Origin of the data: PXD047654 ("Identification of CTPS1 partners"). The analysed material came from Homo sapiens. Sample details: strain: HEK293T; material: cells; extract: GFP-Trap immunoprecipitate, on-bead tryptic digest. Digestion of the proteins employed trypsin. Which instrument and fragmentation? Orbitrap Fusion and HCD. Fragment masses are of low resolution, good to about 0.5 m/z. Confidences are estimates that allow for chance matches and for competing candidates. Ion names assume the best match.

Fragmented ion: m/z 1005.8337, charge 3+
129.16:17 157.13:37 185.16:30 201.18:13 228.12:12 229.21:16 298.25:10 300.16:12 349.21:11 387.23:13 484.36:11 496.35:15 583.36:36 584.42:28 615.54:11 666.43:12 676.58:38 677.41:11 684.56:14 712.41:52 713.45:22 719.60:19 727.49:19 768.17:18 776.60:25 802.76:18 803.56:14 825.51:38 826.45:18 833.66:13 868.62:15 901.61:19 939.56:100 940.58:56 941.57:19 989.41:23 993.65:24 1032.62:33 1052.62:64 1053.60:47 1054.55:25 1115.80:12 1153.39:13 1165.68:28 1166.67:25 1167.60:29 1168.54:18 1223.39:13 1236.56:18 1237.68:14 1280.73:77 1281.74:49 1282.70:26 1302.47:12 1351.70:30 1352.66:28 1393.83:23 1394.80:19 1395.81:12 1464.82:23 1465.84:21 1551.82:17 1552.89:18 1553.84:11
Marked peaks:
* 157.13 = a2 or y1-H2O
* 185.16 = b2
* 298.25 = b3
* 349.21 = y3
* 484.36 = b5
* 496.35 = y4
* 583.36 = y5
* 676.58 = b13++
* 712.41 = y6
* 713.45 = y6 isotope
* 727.49 = b7
* 776.60 = y14++ or b15++
* 825.51 = y7
* 826.45 = y7 isotope
* 868.62 = b17++ or y24+++
* 901.61 = b9
* 939.56 = y8
* 940.58 = y8 isotope
* 1032.62 = b10
* 1052.62 = y9
* 1053.60 = y9 isotope
* 1165.68 = y10
* 1166.67 = y10 isotope
* 1223.39 = y22++
* 1236.56 = b12
* 1237.68 = b12 isotope
* 1280.73 = y11
* 1281.74 = y11 isotope
* 1302.47 = y24++
* 1351.70 = b13
* 1352.66 = b13 isotope
* 1393.83 = y12
* 1394.80 = y12 isotope
* 1464.82 = y13
* 1465.84 = y13 isotope
* 1551.82 = b15 or y14
Candidate sequences:
- AILDASRSSMGM[+15.9949]DISAIDLINIESFSSR, probability 0.65
- AILDASRSSM[+15.9949]GMDISAIDLINIESFSSR, probability 0.30
These differ only in where the modification sits.
Protein: Nucleolar protein 56 (NOP56, O00567)
Location: 243-270
Protein's organism: Homo sapiens
Neutral mass: 3014.479 Da